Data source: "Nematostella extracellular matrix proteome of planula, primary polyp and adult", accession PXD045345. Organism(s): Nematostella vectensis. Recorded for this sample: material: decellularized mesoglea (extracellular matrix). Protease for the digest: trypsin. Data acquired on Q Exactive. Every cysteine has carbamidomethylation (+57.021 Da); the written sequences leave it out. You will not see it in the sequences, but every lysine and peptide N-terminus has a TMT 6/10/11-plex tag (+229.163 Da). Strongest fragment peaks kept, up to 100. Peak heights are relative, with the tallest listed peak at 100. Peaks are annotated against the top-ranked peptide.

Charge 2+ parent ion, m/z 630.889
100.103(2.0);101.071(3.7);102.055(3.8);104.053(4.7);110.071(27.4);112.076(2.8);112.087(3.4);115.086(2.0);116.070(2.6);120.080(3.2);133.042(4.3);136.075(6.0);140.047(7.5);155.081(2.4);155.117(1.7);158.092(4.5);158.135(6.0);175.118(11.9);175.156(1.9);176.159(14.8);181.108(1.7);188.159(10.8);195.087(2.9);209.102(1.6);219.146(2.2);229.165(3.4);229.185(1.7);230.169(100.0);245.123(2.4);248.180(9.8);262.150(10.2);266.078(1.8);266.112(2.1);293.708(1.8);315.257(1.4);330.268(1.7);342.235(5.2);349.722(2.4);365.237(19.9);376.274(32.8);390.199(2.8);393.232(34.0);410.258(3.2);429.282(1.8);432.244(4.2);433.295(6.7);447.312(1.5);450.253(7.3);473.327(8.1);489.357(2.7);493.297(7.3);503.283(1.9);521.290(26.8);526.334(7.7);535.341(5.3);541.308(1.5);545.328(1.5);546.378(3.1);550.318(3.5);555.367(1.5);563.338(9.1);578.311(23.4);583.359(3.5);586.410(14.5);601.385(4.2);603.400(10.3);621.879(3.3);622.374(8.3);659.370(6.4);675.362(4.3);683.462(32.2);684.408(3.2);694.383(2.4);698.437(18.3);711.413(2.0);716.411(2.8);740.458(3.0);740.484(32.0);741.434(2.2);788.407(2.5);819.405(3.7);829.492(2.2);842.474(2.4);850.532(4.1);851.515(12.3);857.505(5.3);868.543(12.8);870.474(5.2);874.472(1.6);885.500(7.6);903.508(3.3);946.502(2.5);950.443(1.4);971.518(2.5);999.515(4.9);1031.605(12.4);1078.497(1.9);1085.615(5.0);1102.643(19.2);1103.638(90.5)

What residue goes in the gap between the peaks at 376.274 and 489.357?
The residue mass of leucine or isoleucine (L/I) is 113.084, which matches the gap of 113.083.

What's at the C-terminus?
K, that is, lysine.

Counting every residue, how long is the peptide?
7 residues in total.

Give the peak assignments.
376.27 y1 | 489.36 y2 | 586.41 y3 | 683.46 y4 | 342.24 y4++ | 740.48 y5 | 868.54 y6 | 393.23 b1 | 521.29 b2 | 578.31 b3 | 675.36 b4 | 885.50 b6 | 851.52 y6-NH3 | 503.28 b2-H2O | 365.24 a1 | 493.30 a2 | 550.32 a3 | 857.51 a6 | 621.88 precursor-H2O++ | 622.37 precursor-NH3++ | 101.07 immonium Q | 136.08 immonium Y | 230.17 whole tag

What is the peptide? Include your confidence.
YQGPPLK
Assignment confidence: 99%

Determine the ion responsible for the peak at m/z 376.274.
m/z 376.274 is labelled y1, which refers to the last residue (K), charge 1+.